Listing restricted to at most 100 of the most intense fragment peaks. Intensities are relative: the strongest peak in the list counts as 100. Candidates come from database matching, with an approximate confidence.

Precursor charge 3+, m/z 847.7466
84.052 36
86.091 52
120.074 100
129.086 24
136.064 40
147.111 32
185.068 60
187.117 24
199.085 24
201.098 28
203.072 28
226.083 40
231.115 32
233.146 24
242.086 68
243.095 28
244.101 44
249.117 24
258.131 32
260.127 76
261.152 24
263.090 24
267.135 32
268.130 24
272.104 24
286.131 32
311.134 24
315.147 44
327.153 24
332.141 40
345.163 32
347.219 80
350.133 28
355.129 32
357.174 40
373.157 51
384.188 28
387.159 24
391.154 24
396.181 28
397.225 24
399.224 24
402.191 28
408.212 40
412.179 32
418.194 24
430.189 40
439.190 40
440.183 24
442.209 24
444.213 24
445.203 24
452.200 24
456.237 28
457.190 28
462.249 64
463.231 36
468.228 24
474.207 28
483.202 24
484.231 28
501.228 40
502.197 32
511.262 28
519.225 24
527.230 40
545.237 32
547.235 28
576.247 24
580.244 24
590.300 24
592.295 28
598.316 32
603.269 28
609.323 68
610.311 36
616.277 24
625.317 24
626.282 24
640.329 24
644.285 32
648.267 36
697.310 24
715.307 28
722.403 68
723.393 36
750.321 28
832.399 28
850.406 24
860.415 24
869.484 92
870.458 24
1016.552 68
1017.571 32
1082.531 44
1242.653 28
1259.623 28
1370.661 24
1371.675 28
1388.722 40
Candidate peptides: {"DSGLGDVAYFGAENEFFIFDSIK": "fairly high, 90%"}
Modifications: none
Calculated monoisotopic mass: 2540.1747 Da
Precursor mass error: +17.0 ppm
Cleavages seen: 10 of 22
Neutral mass: 2540.218 Da
Order taken from the database: D1-G5, D6-V7, A8-Y9, F10-E13, N14-E15, D20-I22
Annotated peaks:
  147.11 y1
  412.18 b5-H2O
  430.19 b5
  462.25 y4
  592.30 y5-NH3
  609.32 y5
  626.28 b7-H2O
  644.29 b7
  697.31 b8-H2O
  722.40 y6
  832.40 y14++
  869.48 y7
  1016.55 y8
  1259.62 y10
  1370.66 y11-H2O
  1371.68 y11-H2O M+1

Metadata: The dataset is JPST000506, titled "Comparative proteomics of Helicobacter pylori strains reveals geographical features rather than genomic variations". The sample: organism: Helicobacter pylori. Cleaved with trypsin.